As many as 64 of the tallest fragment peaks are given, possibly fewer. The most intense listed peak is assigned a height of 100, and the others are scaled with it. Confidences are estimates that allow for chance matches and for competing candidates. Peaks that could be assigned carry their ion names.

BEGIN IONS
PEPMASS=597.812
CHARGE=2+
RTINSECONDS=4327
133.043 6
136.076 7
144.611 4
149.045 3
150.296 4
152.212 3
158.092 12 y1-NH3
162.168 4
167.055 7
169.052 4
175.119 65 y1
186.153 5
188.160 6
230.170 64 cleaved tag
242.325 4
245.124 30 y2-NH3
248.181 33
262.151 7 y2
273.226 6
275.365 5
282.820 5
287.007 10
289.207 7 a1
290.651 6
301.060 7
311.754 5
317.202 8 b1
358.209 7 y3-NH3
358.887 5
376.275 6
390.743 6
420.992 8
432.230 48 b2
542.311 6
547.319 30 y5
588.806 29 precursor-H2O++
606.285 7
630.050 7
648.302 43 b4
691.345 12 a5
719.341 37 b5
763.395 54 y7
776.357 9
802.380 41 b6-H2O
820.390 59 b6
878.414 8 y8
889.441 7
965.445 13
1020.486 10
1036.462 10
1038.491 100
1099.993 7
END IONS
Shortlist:
#1 (tmt)-SDSEATISR (prob. 99%)
Calculated mass: 1193.6091 Da
Matched intensity: 62%
Bonds covered: 7 of 8
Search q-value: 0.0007
Protein match: Centrosomal protein of 170 kDa (CEP170, Q5SW79)
Residues: 1165-1173
Taxon: Homo sapiens

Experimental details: Sample origin: Homo sapiens. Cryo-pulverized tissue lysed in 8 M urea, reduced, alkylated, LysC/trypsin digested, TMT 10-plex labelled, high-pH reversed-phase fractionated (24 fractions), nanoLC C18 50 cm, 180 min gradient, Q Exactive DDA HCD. Experimental condition: material: lung tissue; clinical group: never-smoker lung adenocarcinoma without EGFR or ALK alteration; extract: tryptic peptides, high-pH reversed-phase fraction, global proteome; fraction: 3. Enzymatic digestion was performed using trypsin. Spectra from Q Exactive, fragmentation method HCD.